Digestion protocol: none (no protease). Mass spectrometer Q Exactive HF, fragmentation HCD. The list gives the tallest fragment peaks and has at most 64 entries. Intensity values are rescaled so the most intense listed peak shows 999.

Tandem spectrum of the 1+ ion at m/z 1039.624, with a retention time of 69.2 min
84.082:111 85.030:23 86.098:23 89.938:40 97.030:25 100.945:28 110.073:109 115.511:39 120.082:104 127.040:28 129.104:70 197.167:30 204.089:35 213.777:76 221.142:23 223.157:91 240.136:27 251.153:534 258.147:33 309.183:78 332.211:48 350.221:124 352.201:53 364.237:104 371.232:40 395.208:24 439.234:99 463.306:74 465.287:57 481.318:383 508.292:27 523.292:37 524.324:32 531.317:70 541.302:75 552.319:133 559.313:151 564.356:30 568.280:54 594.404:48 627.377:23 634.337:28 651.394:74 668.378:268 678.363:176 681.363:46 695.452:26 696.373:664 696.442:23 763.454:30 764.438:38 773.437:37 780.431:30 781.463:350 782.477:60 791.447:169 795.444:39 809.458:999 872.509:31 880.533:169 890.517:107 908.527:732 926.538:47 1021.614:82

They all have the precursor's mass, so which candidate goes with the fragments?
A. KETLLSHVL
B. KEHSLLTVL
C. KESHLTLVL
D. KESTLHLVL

Answer: D
b and y ions matched: 4 for A, 6 for B, 6 for C and 9 for D.

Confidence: 99%
Ion assignments:
| m/z | ion |
|---|---|
| 481.318 | y4 |
| 594.404 | y5 |
| 695.452 | y6 |
| 782.477 | y7 |
| 258.147 | b2 |
| 559.313 | b5 |
| 696.373 | b6 |
| 809.458 | b7 |
| 908.527 | b8 |
| 463.306 | y4-H2O |
| 541.302 | b5-H2O |
| 678.363 | b6-H2O |
| 791.447 | b7-H2O |
| 890.517 | b8-H2O |
| 531.317 | a5 |
| 668.378 | a6 |
| 781.463 | a7 |
| 880.533 | a8 |
| 1021.614 | precursor-H2O |
| 223.157 | int. LH-CO |
| 251.153 | int. LH |
| 350.221 | int. HLV |
| 352.201 | int. TLH |
| 364.237 | int. LHL |
| 439.234 | int. STLH |
| 465.287 | int. TLHL |
| 84.082 | imm K-NH3 |
| 86.098 | imm L/I |
| 110.073 | imm H |